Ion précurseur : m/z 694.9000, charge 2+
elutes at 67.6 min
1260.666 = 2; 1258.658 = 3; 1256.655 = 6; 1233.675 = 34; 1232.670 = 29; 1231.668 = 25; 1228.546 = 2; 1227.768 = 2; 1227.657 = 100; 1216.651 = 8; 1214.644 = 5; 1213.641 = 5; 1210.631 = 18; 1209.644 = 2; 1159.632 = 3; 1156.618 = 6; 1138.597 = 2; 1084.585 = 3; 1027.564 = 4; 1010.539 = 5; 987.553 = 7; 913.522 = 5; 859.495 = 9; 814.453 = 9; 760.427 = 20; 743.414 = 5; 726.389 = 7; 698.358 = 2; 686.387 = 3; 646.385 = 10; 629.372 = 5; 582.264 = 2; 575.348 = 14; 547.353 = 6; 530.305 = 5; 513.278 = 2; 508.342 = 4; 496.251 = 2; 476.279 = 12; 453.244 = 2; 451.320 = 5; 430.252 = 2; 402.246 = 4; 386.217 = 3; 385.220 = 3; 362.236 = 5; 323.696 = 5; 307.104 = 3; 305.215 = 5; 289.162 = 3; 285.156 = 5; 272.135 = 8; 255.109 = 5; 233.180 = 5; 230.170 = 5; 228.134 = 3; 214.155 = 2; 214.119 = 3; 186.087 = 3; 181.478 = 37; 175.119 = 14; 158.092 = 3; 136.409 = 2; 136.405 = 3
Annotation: y1 +R = 175.119, y2 +N = 289.162, y3 +I = 402.246, y4 +Q = 530.305, y5 +V = 629.372, y6 +N = 743.414, y7 +A = 814.453, y8 +V = 913.522, y9 +N = 1027.564, b1 +[TMTpro]-G = 362.236, b2 +N = 476.279, b3 +V = 575.348, b4 +A = 646.385, b5 +N = 760.427, b6 +V = 859.495, b7 +Q = 987.553, y1-NH3 = 158.092, y2-NH3 = 272.135, y3-NH3 = 385.220, y4-NH3 = 513.278, y6-NH3 = 726.389, y9-NH3 = 1010.539, a3 = 547.353, parent-NH3^2 = 686.387, internal NVA = 285.156, cleaved tag = 305.215
Suggested sequence: [TMTpro]-GNVANVQINR - firm, 99%
PTMs: a TMTpro tag on the N-terminus
Monoisotopic mass: 1387.7857 Da
Precursor mass error: -0.1 ppm
Matched intensity: 33%
Protein match: Neutral ceramidase (Asah2, Q9JHE3)
Organism: Mus musculus
Precursor neutral mass: 1387.785 Da
Residues the ladder does not order: none

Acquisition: The study covers Homo sapiens and Mus musculus. Conditions of this sample: run type: fraction series; material: hippocampus; tmt channels: wild type and Crbn knockout mice (4 each); fraction: 7. The digestion used trypsin. Fragmentation was carried out by HCD, with Orbitrap Eclipse as the instrument.